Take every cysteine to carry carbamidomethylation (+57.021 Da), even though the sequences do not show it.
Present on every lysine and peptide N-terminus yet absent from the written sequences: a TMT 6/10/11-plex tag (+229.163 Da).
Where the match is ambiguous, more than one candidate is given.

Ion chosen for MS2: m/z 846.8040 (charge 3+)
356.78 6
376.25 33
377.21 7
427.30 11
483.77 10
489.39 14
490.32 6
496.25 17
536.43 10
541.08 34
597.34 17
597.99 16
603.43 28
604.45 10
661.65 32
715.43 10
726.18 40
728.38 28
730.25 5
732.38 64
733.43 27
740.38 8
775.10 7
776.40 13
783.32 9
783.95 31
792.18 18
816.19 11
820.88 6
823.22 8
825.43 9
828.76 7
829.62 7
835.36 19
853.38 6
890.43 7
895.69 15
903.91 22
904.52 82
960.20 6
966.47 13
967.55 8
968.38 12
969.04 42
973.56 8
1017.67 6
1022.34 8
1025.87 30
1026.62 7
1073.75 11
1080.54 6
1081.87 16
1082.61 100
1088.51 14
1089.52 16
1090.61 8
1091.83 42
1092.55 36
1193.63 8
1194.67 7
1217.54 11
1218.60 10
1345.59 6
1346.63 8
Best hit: EHPFILNLQEDQIENLK
Probability: 0.99
PTMs: only the fixed ones
Chemical formula: C109[13C]8H186N26[15N]2O34
Mass error: +0.3 ppm
Bonds covered: 13 of 16
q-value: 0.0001
Labelled peaks: 732.38 (y4), 726.18 (b10^2+), 541.08 (b7^2+), 376.25 (y1), 661.65 (b9^2+), 1025.87 (b15^2+), 603.43 (y3), 733.43 (y4 isotope), 903.91 (b13^2+), 496.25 (b2), 597.34 (b8^2+), 1088.51 (y7), 489.39 (y2), 966.47 (b6), 968.38 (b14^2+), 1217.54 (y8), 427.30 (b5^2+), 1218.60 (y8 isotope), 604.45 (y3 isotope), 715.43 (y4-NH3), 483.77 (b6^2+), 783.32 (b11^2+), 825.43 (a5), 973.56 (y6), 1022.34 (y15^2+), 967.55 (b6 isotope), 740.38 (b4), 1193.63 (b8), 377.21 (y1 isotope), 1194.67 (b8 isotope), 1345.59 (y9), 1080.54 (b7), 853.38 (b5), 490.32 (y2 isotope)

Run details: Organism: Homo sapiens. Proteolysis was carried out with trypsin. Measured on Orbitrap Fusion Lumos (CID). Fragment masses are of low resolution, good to about 0.5 m/z.